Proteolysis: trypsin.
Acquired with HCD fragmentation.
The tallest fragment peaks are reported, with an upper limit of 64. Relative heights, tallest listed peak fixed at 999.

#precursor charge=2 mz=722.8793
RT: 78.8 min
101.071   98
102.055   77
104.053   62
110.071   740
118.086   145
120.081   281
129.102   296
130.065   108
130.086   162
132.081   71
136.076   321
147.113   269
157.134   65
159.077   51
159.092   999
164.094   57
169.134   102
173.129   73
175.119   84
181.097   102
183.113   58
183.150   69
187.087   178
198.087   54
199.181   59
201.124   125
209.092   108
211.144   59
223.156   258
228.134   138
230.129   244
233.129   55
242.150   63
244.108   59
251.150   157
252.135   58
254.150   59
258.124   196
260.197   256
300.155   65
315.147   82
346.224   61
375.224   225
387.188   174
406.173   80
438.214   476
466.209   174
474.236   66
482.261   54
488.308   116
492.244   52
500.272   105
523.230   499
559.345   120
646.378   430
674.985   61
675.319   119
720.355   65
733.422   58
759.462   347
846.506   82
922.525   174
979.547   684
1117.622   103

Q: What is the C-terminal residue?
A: K, lysine.

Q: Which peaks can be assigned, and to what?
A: imm(Q) = 101.071 | y1-18 = 129.102 | y1-17 = 130.086 | imm(Y) = 136.076 | y1 = 147.113 | int. SA = 159.077 | imm(W) = 159.092 | int. IS-28 = 173.129 | a2 = 181.097 | int. IS-18 = 183.113 | int. IS = 201.124 | b2 = 209.092 | int. AW-28 = 230.129 | int. WG = 244.108 | a3 = 252.135 | int. AW = 258.124 | y2 = 260.197 | int. ALD = 300.155 | int. AWG = 315.147 | y3 = 375.224 | int. SALD = 387.188 | a4 = 438.214 | b4 = 466.209 | y4 = 488.308 | b5 = 523.230 | y5 = 559.345 | y6 = 646.378 | y7 = 759.462 | y8 = 922.525 | y9 = 979.547

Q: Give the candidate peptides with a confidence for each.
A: (-17.03)-QPAWGYISALDLK
Confidence: confident, 99%

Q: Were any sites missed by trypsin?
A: No site was missed.

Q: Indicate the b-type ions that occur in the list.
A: b2, b4 and b5.